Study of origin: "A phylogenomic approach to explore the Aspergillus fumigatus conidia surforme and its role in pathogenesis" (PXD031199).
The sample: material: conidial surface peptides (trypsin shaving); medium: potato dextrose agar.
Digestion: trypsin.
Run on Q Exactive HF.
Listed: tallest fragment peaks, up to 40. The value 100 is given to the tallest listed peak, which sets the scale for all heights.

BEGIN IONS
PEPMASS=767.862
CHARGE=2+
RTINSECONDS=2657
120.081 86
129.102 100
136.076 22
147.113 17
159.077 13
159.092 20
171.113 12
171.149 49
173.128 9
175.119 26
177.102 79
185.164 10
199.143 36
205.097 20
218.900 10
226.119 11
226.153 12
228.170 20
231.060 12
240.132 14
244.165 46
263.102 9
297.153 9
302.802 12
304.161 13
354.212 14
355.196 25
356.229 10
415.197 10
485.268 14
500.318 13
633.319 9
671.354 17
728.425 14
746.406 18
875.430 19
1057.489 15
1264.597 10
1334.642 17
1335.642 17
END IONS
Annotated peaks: 120.08 F immonium | 129.10 y1-H2O+ | 147.11 y1+ | 159.09 W immonium | 177.10 a2+ | 205.10 b2+ | 226.15 y2-H2O+ | 244.17 y2+ | 354.21 y3-H2O+ | 355.20 y3-NH3+ | 356.23 internal VKQ | 415.20 internal WEV | 485.27 internal EVKQ | 500.32 y4+ | 728.43 y6+
Call: GFDDDAWEVKQPK (prob. 90%)
Elemental formula: C69H99N17O23; Residues the ladder does not order: G1-F2, D3-W7, E8-V9, K10-Q11